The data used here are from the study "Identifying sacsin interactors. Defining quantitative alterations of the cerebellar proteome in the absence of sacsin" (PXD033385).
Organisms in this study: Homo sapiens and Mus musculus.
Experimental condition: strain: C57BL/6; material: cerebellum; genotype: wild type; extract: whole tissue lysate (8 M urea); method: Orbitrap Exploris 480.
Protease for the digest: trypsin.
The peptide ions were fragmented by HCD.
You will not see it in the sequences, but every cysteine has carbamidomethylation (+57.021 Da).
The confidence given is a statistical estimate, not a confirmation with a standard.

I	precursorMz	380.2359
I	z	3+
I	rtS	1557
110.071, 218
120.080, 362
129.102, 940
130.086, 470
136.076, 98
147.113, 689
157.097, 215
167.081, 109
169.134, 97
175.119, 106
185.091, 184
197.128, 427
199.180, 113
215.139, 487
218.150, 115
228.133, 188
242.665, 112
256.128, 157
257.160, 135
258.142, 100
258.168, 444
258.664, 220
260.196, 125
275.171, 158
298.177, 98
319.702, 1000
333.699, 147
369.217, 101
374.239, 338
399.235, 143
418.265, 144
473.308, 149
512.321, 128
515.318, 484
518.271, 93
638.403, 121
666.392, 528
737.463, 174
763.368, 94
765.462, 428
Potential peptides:
* IRELT(-h2o)AVVQK - probable
PTMs: dehydration on T5
Formula: C51H91N15O14
Theoretical neutral mass: 1137.6870 Da
Precursor error: -1.0 ppm
Share of listed intensity explained: 43%
Bonds covered: 6 of 9
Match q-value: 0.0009
Neutral mass: 1137.686 Da
Residues whose order the peaks leave open: I1-E3, T5-A6
Fragment assignments: 129.102 -> y1-H2O; 130.086 -> y1-NH3; 147.113 -> y1; 257.160 -> y2-H2O; 258.142 -> y2-NH3; 275.171 -> y2; 333.699 -> b6(2+); 374.239 -> y3; 399.235 -> b3; 473.308 -> y4; 512.321 -> b4; 666.392 -> b6; 737.463 -> a7; 765.462 -> b7